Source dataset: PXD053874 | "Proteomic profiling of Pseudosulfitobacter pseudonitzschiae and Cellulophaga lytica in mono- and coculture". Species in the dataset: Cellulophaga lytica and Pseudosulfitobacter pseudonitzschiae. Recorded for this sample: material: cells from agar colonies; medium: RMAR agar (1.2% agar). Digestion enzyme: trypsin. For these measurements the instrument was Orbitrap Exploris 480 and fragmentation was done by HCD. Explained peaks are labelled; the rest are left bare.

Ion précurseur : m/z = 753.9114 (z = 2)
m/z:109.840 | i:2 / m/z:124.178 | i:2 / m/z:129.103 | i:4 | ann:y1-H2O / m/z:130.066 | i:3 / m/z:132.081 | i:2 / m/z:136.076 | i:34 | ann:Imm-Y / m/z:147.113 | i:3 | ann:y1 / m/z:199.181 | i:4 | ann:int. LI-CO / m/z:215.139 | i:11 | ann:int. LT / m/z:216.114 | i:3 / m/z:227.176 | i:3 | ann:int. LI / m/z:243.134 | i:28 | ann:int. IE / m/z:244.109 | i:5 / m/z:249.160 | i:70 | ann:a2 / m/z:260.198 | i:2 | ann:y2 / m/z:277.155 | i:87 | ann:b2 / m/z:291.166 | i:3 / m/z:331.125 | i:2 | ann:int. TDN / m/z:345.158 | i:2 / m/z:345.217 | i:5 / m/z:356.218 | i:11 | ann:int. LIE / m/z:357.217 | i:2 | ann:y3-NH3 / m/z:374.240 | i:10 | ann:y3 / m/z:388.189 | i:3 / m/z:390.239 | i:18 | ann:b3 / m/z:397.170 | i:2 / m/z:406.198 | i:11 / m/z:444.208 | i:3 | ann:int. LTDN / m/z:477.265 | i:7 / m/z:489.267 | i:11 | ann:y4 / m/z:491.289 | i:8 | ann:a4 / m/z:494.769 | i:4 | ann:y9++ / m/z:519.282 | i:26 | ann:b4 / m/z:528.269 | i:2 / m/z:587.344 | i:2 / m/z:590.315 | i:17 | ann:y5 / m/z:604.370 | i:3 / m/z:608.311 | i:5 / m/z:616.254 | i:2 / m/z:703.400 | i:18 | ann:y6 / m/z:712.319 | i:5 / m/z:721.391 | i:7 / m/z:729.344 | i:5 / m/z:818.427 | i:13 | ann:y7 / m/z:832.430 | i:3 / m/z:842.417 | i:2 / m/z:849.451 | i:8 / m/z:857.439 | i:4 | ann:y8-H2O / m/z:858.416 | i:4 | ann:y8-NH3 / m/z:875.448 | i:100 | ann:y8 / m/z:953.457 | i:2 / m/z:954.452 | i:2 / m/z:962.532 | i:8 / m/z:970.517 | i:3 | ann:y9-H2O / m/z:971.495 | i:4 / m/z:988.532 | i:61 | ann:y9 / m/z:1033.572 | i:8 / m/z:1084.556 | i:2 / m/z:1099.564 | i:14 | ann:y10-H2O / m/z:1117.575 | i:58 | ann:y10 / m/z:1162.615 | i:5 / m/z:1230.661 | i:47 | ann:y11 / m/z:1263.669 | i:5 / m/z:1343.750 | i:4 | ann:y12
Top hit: YLIEIGDLTDNLK
ID confidence: 0.99
Modifications: none; Elemental formula: C68H111N15O23; Backbone bonds with an ion: 12 of 12; Taxon: Cellulophaga lytica